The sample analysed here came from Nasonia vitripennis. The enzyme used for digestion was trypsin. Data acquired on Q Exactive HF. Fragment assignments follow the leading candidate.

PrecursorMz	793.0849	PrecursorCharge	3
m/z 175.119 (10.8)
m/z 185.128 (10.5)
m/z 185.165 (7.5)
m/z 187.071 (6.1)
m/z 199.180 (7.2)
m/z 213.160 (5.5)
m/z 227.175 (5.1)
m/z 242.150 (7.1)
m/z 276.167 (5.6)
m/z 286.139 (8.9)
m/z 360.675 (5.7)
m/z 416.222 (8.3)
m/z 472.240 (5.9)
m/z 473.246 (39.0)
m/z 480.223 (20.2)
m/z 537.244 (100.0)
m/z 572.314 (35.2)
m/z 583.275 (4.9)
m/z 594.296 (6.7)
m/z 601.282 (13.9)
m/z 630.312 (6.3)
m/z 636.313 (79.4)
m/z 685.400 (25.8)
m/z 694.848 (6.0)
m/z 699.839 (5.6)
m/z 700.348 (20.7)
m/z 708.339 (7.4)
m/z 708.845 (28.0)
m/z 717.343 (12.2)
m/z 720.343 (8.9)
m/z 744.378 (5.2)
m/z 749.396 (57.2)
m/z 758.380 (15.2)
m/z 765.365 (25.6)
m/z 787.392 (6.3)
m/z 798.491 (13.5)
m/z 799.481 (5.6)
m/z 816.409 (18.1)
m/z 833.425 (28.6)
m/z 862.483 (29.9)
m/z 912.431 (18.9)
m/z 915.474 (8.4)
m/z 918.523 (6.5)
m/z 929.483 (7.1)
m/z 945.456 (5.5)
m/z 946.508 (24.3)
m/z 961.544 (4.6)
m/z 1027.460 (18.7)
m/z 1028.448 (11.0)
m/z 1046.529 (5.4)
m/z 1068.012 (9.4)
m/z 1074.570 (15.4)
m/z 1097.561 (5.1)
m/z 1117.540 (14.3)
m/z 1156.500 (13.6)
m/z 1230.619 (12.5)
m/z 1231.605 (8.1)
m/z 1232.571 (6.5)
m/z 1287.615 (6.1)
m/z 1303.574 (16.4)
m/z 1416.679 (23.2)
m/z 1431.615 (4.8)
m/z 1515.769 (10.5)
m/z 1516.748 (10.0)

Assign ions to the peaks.
y1	175.119
b2	185.128
internal VL-CO	185.165
internal DA	187.071
internal LL-CO	199.180
internal VL	213.160
internal LL	227.175
y2	276.167
internal DIG	286.139
y4-CH4SO	416.222
b5	472.240
y5-CH4SO	473.246
y4	480.223
y5	537.244
y6-CH4SO	572.314
b6-H2O	583.275
b6	601.282
y6	636.313
y7-CH4SO	685.400
b14-H2O++	699.839
b7	700.348
b14++	708.845
y7	749.396
b15++	758.380
y8	862.483
b9	915.474
y9	961.544
y20++	1046.529
b11	1117.540
b12	1230.619
b14	1416.679

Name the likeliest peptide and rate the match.
* ALTDAEVSKSDIGEVLLVGGM(+15.99)TR, probability 0.99

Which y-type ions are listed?
y1, y2, y4, y5, y6, y7, y8, y9 and y20.